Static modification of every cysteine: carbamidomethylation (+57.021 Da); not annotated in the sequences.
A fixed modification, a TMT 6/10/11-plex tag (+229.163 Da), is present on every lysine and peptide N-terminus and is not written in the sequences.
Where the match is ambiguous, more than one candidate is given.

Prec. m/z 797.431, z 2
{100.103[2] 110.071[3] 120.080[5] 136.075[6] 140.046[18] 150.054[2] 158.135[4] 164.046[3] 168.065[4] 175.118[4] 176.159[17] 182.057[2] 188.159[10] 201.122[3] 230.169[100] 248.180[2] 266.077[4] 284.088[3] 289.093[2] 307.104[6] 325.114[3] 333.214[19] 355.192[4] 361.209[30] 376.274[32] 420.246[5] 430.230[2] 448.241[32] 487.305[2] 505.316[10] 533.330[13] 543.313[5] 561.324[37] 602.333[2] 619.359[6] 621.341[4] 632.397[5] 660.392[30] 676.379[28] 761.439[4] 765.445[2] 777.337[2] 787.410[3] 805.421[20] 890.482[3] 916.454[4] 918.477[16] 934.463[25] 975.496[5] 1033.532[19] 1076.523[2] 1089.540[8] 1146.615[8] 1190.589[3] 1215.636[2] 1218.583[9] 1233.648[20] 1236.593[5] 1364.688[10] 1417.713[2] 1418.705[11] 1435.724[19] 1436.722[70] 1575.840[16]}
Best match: MSLVEEGNEK
Reliability: confident
Modified residues: only the fixed ones
Chemical formula: C62[13C]8H118N14[15N]2O23S
Explained intensity: 67%
Backbone bonds with an ion: 9 of 9
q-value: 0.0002
From protein: Alpha-1,4 glucan phosphorylase (NEMVEDRAFT_v1g246875, A7SR65)
Organism: Nematostella vectensis
Stretches of unproven order: none
Fragment assignments: 201.12 = SL internal | 230.17 = whole tag | 333.21 = a1 | 361.21 = b1 | 376.27 = y1 | 420.25 = a2 | 430.23 = b2-H2O | 448.24 = b2 | 487.31 = y2-H2O | 505.32 = y2 | 533.33 = a3 | 543.31 = b3-H2O | 561.32 = b3 | 602.33 = y3-NH3 | 619.36 = y3 | 632.40 = a4 | 660.39 = b4 | 676.38 = y4 | 787.41 = y5-H2O | 805.42 = y5 | 890.48 = a6 | 916.45 = y6-H2O | 918.48 = b6 | 934.46 = y6 | 975.50 = b7 | 1033.53 = y7 | 1089.54 = b8 | 1146.62 = y8 | 1190.59 = a9 | 1215.64 = y9-H2O | 1218.58 = b9 | 1233.65 = y9

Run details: Sample species: Nematostella vectensis. Conditions of this sample: material: decellularized mesoglea (extracellular matrix). Cleaved with trypsin. Analysis was carried out on Q Exactive.